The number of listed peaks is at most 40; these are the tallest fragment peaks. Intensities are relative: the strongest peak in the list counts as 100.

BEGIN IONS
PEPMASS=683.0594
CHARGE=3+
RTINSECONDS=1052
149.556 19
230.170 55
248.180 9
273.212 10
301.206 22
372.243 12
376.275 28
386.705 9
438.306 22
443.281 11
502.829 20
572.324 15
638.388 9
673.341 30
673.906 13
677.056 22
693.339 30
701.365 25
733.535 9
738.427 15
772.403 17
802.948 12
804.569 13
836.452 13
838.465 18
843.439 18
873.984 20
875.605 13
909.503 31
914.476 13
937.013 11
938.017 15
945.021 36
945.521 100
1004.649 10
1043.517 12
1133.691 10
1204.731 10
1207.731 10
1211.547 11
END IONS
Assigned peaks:
intact tag	230.170
a1	273.212
b1	301.206
b2	372.243
y1	376.275
y4(2+)	438.306
b3	443.281
y5(2+)	502.829
b4	572.324
y8(2+)	638.388
y9(2+)	673.906
prec-H2O(3+)	677.056
b5	701.365
y2	733.535
y10(2+)	738.427
b6	772.403
y11(2+)	802.948
y3	804.569
b13(2+)	836.452
y12(2+)	838.465
b7	843.439
y13(2+)	873.984
y4	875.605
b8	914.476
y5	1004.649
b9	1043.517
y6	1133.691
y7	1204.731
Rank 1: [TMT6plex]-AAAEEAAAEEAAK[TMT6plex]K[TMT6plex] - firm, 99%
Mods: a TMT 6/10/11-plex tag on the N-terminus, a TMT 6/10/11-plex tag on K13 and a TMT 6/10/11-plex tag on K14
Monoisotopic mass: 2046.1566 Da
Precursor mass error: -0.1 ppm
Intensity explained: 60%
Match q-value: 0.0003
Measured neutral mass: 2046.156 Da
Residues whose order the peaks leave open: none

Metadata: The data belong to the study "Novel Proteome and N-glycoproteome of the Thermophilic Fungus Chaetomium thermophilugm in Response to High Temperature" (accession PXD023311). Taxon: Thermochaetoides thermophila. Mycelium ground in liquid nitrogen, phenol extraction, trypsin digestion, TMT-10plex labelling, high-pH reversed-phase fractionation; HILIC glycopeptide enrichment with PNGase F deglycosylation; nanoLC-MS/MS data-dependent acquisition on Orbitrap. Sample details: strain: CGMCC 3.17990; material: mycelium; medium: CCM medium; time: 3 days growth; temperature: 30, 50 and 55 °C mixed in one TMT set; fraction: 4. Enzyme: trypsin. Spectra from Q Exactive Plus, fragmentation method HCD.